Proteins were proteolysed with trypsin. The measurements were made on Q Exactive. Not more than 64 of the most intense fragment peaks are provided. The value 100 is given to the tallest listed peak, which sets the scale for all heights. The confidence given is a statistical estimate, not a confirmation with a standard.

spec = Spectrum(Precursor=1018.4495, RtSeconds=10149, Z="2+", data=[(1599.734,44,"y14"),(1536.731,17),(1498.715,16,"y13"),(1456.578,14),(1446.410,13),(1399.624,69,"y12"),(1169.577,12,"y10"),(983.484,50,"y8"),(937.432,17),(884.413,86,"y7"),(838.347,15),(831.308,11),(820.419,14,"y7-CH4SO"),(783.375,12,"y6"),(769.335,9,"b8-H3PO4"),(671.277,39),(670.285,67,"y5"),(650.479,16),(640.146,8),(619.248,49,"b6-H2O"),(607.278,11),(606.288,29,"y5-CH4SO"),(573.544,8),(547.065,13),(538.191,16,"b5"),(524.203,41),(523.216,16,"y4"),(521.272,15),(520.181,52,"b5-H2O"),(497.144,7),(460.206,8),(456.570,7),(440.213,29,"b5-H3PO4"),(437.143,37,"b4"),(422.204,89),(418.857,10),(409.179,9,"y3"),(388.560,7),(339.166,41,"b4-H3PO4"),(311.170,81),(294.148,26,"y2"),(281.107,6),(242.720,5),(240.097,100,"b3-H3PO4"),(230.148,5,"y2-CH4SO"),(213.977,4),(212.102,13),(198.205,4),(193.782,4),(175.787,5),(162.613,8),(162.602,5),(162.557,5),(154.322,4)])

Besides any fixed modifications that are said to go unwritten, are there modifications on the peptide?
Yes, it is modified: acetylation on the N-terminus, phosphorylation on S2 and oxidation on M17.

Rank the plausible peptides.
(+42.01)-AS(+79.97)GVTVDDSVVTIFNDM(+15.99)K (99%)

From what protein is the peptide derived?
Cofilin-2-like isoform X1 (LOC113114163, A0A6P6QUC6, Carassius auratus), residues 37 to 54.

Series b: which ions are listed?
b4 and b5.